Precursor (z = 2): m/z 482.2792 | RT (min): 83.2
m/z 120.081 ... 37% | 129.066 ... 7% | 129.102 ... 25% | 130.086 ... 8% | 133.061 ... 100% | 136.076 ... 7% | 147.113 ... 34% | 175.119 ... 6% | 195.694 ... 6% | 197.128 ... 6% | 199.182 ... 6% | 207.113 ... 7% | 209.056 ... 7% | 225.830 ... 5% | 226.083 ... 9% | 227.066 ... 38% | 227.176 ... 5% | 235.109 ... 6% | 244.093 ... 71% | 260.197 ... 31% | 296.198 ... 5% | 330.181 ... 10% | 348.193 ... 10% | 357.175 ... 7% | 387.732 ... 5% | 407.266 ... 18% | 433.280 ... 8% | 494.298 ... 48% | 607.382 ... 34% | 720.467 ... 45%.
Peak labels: 147.113 = y1 +K, 260.197 = y2 +L, 407.266 = y3 +F, 494.298 = y4 +S, 607.382 = y5 +L, 720.467 = y6 +L, 244.093 = b2 +DQ, 357.175 = b3 +L, 129.102 = y1-H2O, 130.086 = y1-NH3, 226.083 = b2-H2O, 227.066 = b2-NH3, 199.182 = int(LL-CO), 207.113 = int(SF-CO), 227.176 = int(LL), 235.109 = int(SF), 330.181 = int(LSF-H2O), 348.193 = int(LSF), 120.081 = Imm-F
Suggested sequence: DQLLSFLK - 0.99
Formula: C45H74N10O13
Mass error: +0.2 ppm
Intensity explained: 74%

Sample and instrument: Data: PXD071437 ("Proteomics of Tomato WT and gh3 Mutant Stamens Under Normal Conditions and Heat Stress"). Organism: Solanum lycopersicum. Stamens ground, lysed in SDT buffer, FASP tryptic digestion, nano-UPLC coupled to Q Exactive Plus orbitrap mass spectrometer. Sample details: strain: Micro-Tom; material: stamens from 10 mm floral buds. Proteins were subjected to digestion with trypsin.